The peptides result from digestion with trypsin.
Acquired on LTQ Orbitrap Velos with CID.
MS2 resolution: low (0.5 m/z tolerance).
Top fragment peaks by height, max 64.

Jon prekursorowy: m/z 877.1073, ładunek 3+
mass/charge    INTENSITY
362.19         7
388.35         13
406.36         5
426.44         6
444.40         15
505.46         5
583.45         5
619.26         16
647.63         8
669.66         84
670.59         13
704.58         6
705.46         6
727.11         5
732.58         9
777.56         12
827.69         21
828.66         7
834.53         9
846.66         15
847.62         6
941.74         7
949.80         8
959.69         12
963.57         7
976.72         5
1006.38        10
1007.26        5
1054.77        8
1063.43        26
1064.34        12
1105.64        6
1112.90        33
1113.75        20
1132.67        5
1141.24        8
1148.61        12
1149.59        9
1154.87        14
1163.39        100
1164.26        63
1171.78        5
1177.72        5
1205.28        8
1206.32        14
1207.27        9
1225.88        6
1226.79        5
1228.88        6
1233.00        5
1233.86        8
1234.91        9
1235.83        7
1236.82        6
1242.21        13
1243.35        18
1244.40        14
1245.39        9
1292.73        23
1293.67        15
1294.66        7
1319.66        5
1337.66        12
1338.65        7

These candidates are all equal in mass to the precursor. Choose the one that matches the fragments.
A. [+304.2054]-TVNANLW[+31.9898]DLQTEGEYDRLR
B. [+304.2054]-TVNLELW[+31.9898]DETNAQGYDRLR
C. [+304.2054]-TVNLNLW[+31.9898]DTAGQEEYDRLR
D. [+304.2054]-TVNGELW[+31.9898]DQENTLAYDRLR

Candidate C.

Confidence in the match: high, 90%
Explained peaks:
b1: 406.36
y3: 444.40
b2: 505.46
y9^2: 583.45
y10^2 or b3: 619.26
y11^2: 669.66
y12^2: 727.11
b4: 732.58
y6-NH3: 834.53
b5: 846.66
b5 13C: 847.62
y15^2: 949.80
b6: 959.69
y7-NH3: 963.57
y16^2: 1006.38
y17^2: 1063.43
y18^2: 1112.90
y9-NH3: 1148.61
y9-NH3 13C: 1149.59
b17^2: 1171.78
b7: 1177.72
b8: 1292.73
b8 13C: 1293.67
y11-H2O: 1319.66
y11: 1337.66
y11 13C: 1338.65